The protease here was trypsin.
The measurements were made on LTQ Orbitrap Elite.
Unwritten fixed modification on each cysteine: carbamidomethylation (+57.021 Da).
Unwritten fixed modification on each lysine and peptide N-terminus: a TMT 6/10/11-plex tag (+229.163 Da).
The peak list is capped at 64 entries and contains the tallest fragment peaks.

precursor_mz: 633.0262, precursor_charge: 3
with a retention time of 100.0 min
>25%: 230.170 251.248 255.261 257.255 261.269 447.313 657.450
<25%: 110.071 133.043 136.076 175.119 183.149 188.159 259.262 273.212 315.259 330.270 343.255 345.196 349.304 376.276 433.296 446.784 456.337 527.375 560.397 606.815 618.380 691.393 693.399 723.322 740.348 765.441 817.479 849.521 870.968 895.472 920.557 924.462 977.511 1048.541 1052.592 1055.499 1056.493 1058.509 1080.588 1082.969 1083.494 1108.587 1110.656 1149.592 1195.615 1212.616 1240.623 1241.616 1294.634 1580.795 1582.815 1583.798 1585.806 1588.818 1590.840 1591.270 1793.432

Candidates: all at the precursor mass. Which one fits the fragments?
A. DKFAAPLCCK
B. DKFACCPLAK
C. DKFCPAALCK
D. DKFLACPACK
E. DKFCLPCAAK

B
The number of matched b and y ions is 7 for A, 13 for B, 5 for C, 5 for D and 6 for E.

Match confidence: secure, 99%
Fragment assignments:
* 133.043 = immonium C(cam)
* 230.170 = tag ion
* 345.196 = b1
* 376.276 = y1
* 447.313 = y2
* 560.397 = y3
* 657.450 = y4
* 817.479 = y5
* 849.521 = b3
* 920.557 = b4
* 977.511 = y6
* 1048.541 = y7
* 1052.592 = a5
* 1080.588 = b5
* 1195.615 = y8
* 1240.623 = b6
* 1241.616 = b6 iso1